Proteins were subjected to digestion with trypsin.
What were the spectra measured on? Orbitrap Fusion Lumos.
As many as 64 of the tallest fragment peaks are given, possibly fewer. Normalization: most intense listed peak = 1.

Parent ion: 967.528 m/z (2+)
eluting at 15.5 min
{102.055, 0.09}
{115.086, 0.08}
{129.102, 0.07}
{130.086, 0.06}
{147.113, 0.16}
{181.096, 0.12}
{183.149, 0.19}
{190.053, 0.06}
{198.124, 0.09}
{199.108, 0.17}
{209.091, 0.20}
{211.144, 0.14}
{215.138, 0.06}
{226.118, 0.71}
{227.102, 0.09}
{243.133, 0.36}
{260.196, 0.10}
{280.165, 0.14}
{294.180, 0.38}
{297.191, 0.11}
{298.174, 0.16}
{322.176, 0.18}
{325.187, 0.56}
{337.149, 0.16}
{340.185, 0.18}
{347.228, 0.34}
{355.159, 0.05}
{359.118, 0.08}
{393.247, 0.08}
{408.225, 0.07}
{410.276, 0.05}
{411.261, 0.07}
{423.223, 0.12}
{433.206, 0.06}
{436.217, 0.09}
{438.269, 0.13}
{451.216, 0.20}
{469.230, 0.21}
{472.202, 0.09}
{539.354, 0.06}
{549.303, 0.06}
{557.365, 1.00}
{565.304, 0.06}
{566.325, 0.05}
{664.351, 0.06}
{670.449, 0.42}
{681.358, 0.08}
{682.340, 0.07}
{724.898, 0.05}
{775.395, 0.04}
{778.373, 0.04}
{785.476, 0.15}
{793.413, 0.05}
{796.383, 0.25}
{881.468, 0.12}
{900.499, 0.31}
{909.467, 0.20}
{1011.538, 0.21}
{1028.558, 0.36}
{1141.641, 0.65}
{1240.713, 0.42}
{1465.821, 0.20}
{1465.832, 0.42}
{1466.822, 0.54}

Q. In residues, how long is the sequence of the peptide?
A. A total of 17 residues.

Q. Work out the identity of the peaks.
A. 147.113 (y1 +K), 260.196 (y2 +L), 347.228 (y3 +S), 557.365 (y5 +PI), 670.449 (y6 +L), 785.476 (y7 +D), 900.499 (y8 +D), 1028.558 (y9 +Q), 1141.641 (y10 +L), 1240.713 (y11 +V), 1465.821 (y13 +PQ), 227.102 (b2 +EP), 340.185 (b3 +L), 469.230 (b4 +E), 793.413 (b7 +PQV), 129.102 (y1-H2O), 130.086 (y1-NH3), 539.354 (y5-H2O), 1011.538 (y9-NH3), 724.898 (y13-NH3^2), 209.091 (b2-H2O), 322.176 (b3-H2O), 451.216 (b4-H2O), 775.395 (b7-H2O), 102.055 (a1), 199.108 (a2), 183.149 (int(PL-CO)), 198.124 (int(PQ-CO)), 211.144 (int(PL)), 215.138 (int(LE-CO)), 226.118 (int(PQ)), 243.133 (int(LE)), 280.165 (int(PIS-H2O)), 298.174 (int(PIS)), 325.187 (int(PQV)), 337.149 (int(EPQ-H2O)), 355.159 (int(EPQ)), 359.118 (int(QDD)), 411.261 (int(LPIS)), 438.269 (int(PQVL)), 472.202 (int(LQDD)), 566.325 (int(PQVLQ)), 681.358 (int(PQVLQD))

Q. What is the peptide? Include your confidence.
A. EPLEPQVLQDDLPISLK (prob. 0.99)